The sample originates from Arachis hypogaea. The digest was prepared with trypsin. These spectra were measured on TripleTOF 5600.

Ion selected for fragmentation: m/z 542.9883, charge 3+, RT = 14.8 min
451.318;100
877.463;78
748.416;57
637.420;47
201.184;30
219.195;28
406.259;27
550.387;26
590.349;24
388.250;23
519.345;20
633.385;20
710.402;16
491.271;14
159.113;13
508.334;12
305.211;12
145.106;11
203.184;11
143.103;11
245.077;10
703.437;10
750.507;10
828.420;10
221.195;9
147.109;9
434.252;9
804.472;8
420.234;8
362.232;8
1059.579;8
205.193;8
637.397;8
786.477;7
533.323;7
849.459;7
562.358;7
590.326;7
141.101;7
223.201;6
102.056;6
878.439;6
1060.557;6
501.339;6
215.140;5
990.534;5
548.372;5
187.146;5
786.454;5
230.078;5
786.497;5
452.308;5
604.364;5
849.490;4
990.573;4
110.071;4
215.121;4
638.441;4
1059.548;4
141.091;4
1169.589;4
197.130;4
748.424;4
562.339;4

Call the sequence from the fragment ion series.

The precursor sits at m/z 542.9883 with charge 3+, so the neutral mass is 1625.943 Da.

y series from the C-terminal end, starting value H2O + H+ (19.018):
y1 451.318: +432.300 = K(+304.21)
y2 550.387: +99.069 = V
y3 637.420: +87.033 = S
y4 750.507: +113.087 = L/I
Last y ion to whole peptide (MH+): 876.44 = an unread stretch

From a start of one proton (1.007), the b ions read from the N-terminal end:
b1 406.259: +405.252 = T with the terminal +304.21
b2 519.345: +113.086 = L/I
b3 633.385: +114.040 = N
b4 748.416: +115.031 = D
b5 877.463: +129.047 = E
b6 990.534: +113.071 = L/I
The gap from the last b ion to the whole peptide (MH+, less water) is 618.41, which corresponds to an unread stretch

The peptide comes out as [iTRAQ8plex]-TLNDELSVK[iTRAQ8plex], calculated mass 1625.945 Da. Caveat: nothing in these steps tells L from I.

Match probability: 0.99
Assigned peaks: y1 = 451.318, y2 = 550.387, y3 = 637.420, y4 = 750.507, b1 = 406.259, b2 = 519.345, b3 = 633.385, b4 = 748.416, b5 = 877.463, b6 = 990.534, b2-H2O = 501.339, b7-H2O = 1059.548, b7-NH3 = 1060.557, a5 = 849.459, ND internal = 230.078, DE internal = 245.077, immonium E = 102.056, intact tag = 305.211